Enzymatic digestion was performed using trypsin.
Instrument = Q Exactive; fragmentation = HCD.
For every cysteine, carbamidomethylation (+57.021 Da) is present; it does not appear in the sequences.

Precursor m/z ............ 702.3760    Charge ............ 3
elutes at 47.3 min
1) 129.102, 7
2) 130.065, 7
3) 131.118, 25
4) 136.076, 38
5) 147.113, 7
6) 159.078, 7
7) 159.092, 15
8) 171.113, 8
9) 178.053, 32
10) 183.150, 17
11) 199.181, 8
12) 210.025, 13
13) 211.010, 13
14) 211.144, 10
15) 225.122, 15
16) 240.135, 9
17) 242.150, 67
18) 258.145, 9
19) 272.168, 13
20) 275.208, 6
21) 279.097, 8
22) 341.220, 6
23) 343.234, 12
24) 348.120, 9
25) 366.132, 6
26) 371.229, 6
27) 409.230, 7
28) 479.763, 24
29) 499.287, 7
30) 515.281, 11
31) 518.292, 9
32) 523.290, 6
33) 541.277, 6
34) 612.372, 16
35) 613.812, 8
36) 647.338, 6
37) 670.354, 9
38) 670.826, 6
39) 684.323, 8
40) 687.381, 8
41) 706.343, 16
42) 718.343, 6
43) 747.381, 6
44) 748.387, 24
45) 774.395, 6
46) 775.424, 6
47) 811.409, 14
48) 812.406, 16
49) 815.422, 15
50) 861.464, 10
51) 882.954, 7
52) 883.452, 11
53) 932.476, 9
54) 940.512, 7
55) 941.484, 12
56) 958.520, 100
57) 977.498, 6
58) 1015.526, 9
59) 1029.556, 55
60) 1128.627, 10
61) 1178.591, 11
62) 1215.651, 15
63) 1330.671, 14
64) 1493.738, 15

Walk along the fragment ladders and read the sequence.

With m/z 702.3760 and charge 3+, the precursor has a neutral mass of 2104.106 Da.

The y-ion series, read from the C-terminus, with a start of 19.018 (water plus a proton):
y1 147.113: +128.095 = K
y2 275.208: +128.095 = K
y4 518.292: +243.084 = a mass that would fit D + Q, or E + N, or G + W
y5 647.338: +129.046 = E
y6 748.387: +101.049 = T
y7 861.464: +113.077 = L/I
y8 958.520: +97.056 = P
y9 1029.556: +71.036 = A
y10 1128.627: +99.071 = V
y11 1215.651: +87.024 = S
y12 1330.671: +115.020 = D
y13 1493.738: +163.067 = Y
Intact peptide (MH+) less the final y ion: 611.38 = an unassigned stretch

b ladder (N-terminus first), start = proton (1.007):
b2 242.150: +241.143 = a mass that would fit L/I + Q
b3 341.220: +99.070 = V
b5 499.287: +158.067 = a mass that would fit A + S, or G + T
b6 612.372: +113.085 = L/I
b7 775.424: +163.052 = Y
b9 977.498: +202.074 = a mass that would fit A + M, or D + S

Result: <gap 241.143>V<gap 158.067>LYDSVAPLTE<gap 243.084>KK, incomplete where a mass is shown. L stands for leucine or isoleucine, which have the same mass.

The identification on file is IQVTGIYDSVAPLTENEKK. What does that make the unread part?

The gap of 241.143 is IQ, calculated 241.143.
The gap of 158.067 is TG, calculated 158.069.
The gap of 243.084 is NE, calculated 243.086.
Calculated mass 2104.105 Da; observed 2104.106 Da.

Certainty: 0.99
Marked peaks: 147.113 y1, 275.208 y2, 518.292 y4, 647.338 y5, 748.387 y6, 861.464 y7, 958.520 y8, 479.763 y8++, 1029.556 y9, 515.281 y9++, 1128.627 y10, 1215.651 y11, 1330.671 y12, 1493.738 y13, 747.381 y13++, 882.954 y16++, 932.476 y17++, 242.150 b2, 341.220 b3, 499.287 b5, 612.372 b6, 775.424 b7, 977.498 b9, 129.102 y1-H2O, 940.512 y8-H2O, 941.484 y8-NH3, 225.122 b2-NH3, 159.078 TG internal, 171.113 GI internal, 183.150 PL-CO internal, 211.144 PL internal, 240.135 EK-H2O internal, 258.145 EK internal, 279.097 YD internal, 348.120 YDS-H2O internal, 366.132 YDS internal, 371.229 VTGI internal, 684.323 PLTENE internal, 136.076 Y immonium, 883.452 y16++ isotope